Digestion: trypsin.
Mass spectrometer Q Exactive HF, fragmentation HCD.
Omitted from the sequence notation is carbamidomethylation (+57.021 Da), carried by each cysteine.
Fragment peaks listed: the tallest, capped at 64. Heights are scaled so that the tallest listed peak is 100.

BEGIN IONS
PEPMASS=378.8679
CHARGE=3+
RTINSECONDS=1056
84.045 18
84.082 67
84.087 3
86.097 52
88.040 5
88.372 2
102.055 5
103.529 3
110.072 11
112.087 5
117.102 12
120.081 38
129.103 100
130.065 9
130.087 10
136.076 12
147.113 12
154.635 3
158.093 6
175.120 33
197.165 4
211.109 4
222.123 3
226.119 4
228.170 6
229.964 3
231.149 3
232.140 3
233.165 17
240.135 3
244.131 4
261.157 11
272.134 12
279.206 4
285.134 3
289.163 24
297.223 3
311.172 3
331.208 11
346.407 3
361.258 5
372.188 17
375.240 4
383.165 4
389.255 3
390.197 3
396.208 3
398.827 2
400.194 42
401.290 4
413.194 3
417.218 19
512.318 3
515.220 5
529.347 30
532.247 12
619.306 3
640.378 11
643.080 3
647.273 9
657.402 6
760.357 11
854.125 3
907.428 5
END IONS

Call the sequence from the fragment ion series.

Given a precursor m/z of 378.8679 and a charge of 3+, the neutral mass equals 1133.582 Da.

Here is the y series, read from the C-terminus and starting from water plus a proton (19.018):
y1 175.120: +156.102 = R
y2 289.163: +114.043 = N
y3 417.218: +128.055 = Q
y4 532.247: +115.029 = D
y5 647.273: +115.026 = D
y6 760.357: +113.084 = L/I
y7 907.428: +147.071 = F
Delta (MH+ - last y): 227.16 = a gap, perhaps K + V

b ladder, read from the N-terminal end, beginning with a proton (1.007):
b2 228.170: +227.163 = a gap, perhaps K + V
b3 375.240: +147.070 = F

Partial sequence: [227.163 Da]FLDDQNR. Mass does not tell L from I, so L stands for either.

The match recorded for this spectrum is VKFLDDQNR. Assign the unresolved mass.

Gap 227.163 -> VK (227.163)
The whole peptide comes to 1133.583 Da, against 1133.582 measured.

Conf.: 99%
Fragment annotation:
84.082  K-NH3 immonium
86.097  L/I immonium
400.194  y3-NH3
120.081  F immonium
175.120  y1
289.163  y2
417.218  y3
84.045  Q-NH3 immonium
272.134  y2-NH3
532.247  y4
760.357  y6
647.273  y5
228.170  b2
158.093  y1-NH3
88.040  D immonium
907.428  y7
112.087  R-NH3 immonium
515.220  y4-NH3
375.240  b3
389.255  int. KFL